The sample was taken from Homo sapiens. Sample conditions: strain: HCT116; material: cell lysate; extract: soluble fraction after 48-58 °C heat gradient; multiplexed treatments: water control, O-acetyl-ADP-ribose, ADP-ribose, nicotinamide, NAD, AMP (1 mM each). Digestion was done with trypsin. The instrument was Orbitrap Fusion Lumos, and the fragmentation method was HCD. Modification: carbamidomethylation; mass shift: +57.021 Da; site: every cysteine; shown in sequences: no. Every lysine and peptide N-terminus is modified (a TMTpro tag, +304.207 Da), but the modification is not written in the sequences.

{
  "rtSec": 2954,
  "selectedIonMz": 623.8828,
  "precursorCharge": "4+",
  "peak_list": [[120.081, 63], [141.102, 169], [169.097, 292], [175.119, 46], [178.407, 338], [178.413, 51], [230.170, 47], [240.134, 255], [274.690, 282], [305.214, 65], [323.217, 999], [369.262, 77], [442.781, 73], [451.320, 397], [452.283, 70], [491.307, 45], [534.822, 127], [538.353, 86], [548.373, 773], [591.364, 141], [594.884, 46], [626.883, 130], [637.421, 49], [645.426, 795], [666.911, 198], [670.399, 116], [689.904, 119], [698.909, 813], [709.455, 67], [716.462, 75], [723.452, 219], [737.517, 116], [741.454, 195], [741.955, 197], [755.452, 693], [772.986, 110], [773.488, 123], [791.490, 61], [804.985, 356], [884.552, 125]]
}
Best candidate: KPM[Oxidation]SLASGLVPAAPPK (very high)
PTMs: oxidation on M3
Chemical formula: C95[13C]21H197N21[15N]6O29S
Mass error: +0.1 ppm
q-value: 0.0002
From protein: Microtubule-associated protein 4 (MAP4, P27816)
Protein positions: 739-754
Neutral mass: 2491.502 Da
Labelled peaks:
141.102,PA-CO internal
169.097,PA internal
240.134,PAA internal
274.690,y2^2+
305.214,intact tag
323.217,y3^2+
369.262,b1^2+
442.781,y6^2+
451.320,y1
491.307,b3^2+
534.822,b4^2+
548.373,y2
591.364,b5^2+
626.883,b6^2+
645.426,y3
670.399,b7^2+
689.904,b8-H2O^2+
698.909,b8^2+
716.462,y4
737.517,b1
755.452,b9^2+
804.985,b10^2+
884.552,y6